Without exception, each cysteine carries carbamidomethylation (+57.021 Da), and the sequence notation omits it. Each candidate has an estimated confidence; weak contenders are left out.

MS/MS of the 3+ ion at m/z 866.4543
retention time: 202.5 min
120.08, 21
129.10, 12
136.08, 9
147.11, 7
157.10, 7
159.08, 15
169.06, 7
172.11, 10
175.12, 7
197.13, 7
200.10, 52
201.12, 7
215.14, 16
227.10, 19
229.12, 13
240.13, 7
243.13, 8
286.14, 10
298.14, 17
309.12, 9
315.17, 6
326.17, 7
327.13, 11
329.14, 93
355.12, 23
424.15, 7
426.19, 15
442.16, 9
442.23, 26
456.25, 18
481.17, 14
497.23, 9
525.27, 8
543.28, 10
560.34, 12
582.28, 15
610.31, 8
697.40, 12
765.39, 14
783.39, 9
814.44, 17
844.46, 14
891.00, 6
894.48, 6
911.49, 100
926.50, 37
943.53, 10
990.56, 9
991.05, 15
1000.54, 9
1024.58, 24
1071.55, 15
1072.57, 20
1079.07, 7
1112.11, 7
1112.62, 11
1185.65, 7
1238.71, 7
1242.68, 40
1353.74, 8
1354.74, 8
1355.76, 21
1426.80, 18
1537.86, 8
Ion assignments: y1 147.11; y6 560.34; y7 697.40; y8 844.46; y9 943.53; y10 1072.57; y11 1185.65; y12 1242.68; y13 1355.76; y14 1426.80; y18++ 926.50; y21++ 1079.07; y1-H2O 129.10; internal PEA 298.14; internal EAQ 329.14; internal PEAQ 426.19; internal PEAQA 497.23; internal PEAQAL 610.31; F immonium 120.08
Proposed peptide: (+42.01)-GVEITGFPEAQALGLEVFHAGTALK, probability 0.99
Precursor error: -4.9 ppm; Matched intensity: 38%; Protein: Trifunctional purine biosynthetic protein adenosine-3 (GART, P22102); Protein positions: 351-375; Precursor neutral mass: 2596.341 Da

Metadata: Source species: Homo sapiens. The sample: run type: fraction series; strain: HEK293; material: cells; dose: 250 µg peptide; fraction: 02. The proteins had been digested by trypsin. The fragments were produced by HCD.